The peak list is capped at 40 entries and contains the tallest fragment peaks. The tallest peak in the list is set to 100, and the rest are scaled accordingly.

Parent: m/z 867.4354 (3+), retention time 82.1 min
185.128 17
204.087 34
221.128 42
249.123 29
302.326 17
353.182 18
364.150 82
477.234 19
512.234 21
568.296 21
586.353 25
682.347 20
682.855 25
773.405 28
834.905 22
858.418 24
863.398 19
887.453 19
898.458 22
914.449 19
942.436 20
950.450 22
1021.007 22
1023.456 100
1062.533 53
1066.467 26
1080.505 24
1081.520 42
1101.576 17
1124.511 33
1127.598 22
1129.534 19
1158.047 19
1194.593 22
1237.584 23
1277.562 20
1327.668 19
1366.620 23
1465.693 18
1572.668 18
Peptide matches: {"TFDIPKPAHQVELTPEMQEAYR": "very likely, 90%"}
PTMs: none | Elemental formula: C116H178N30O36S | Share of listed intensity explained: 45% | Backbone bonds with an ion: 8 of 21 | Residues the ladder does not order: T1-F2, P5-Q10, P15-R22
Fragment annotation: 1023.456 is y8, 364.150 is b3, 1062.533 is y18++, 221.128 is a2, 1124.511 is y9, 249.123 is b2, 1366.620 is y11, 1237.584 is y10, 568.296 is b10++, 512.234 is y8++, 682.347 is b12++, 477.234 is b4, 1465.693 is y12

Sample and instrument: Enzyme used for proteolysis: trypsin.